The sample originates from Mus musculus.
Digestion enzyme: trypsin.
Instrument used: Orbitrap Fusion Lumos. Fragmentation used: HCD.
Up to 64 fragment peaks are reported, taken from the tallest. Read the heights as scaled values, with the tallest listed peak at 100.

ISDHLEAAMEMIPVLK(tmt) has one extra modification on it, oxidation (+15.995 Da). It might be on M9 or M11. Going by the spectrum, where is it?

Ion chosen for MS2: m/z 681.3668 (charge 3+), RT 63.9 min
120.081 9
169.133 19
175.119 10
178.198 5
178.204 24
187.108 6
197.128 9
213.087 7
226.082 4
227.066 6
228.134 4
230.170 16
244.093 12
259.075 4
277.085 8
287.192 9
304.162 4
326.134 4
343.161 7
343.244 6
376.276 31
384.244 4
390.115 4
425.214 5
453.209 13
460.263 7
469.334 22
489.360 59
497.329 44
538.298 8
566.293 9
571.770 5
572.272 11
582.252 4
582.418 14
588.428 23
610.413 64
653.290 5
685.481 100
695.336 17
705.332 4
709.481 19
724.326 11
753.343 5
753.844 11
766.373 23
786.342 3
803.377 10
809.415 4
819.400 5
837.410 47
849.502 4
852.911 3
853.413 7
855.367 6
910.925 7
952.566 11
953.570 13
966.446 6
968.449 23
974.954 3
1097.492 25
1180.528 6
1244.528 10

The residue carrying it is M11: ISDHLEAAMEM(ox)IPVLK(tmt). There is a fit between b9 at 968.449 and b10 at 1097.492 and M11, and none between b9 at 968.449 and b10 at 1097.492 and M9.

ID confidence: very high, 99%
Annotated peaks: 376.28: y1; 489.36: y2; 588.43: y3; 685.48: y4; 343.24: y4(2+); 453.21: b4; 566.29: b5; 695.34: b6; 766.37: b7; 837.41: b8; 968.45: b9; 1097.49: b10; 1244.53: b11; 819.40: b8-H2O; 1180.53: b11-CH4SO; 425.21: a4; 538.30: a5; 809.42: a8; 169.13: PV-CO internal; 197.13: PV internal; 259.08: EM(ox)-H2O internal; 277.09: EM(ox) internal; 230.17: whole tag